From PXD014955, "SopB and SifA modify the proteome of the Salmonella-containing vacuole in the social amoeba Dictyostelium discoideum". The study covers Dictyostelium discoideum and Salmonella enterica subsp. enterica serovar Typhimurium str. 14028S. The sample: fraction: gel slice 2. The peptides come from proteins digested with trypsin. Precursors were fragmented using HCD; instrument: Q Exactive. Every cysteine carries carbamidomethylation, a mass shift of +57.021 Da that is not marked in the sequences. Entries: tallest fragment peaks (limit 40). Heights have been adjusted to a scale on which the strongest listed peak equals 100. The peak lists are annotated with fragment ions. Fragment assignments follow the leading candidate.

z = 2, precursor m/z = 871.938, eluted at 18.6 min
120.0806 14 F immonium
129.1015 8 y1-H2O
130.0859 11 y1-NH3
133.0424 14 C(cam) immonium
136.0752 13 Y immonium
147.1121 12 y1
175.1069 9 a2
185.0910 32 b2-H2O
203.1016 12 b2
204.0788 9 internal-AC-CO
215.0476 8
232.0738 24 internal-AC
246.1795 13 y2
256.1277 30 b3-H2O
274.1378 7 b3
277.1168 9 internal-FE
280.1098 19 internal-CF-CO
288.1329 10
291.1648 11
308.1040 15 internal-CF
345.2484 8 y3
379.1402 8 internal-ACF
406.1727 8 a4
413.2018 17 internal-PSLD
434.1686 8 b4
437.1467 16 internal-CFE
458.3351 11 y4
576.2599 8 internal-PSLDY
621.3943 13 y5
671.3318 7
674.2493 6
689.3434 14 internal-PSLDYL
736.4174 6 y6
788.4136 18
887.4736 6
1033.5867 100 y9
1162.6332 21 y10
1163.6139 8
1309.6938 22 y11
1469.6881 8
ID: TTACFEPSLDYLVVK - 0.99
Modifications: only the fixed ones | Molecular formula: C79H123N17O25S | Bonds covered: 11 of 14 | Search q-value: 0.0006 | Taxon: Dictyostelium discoideum | Residues whose order the peaks leave open: P7-L9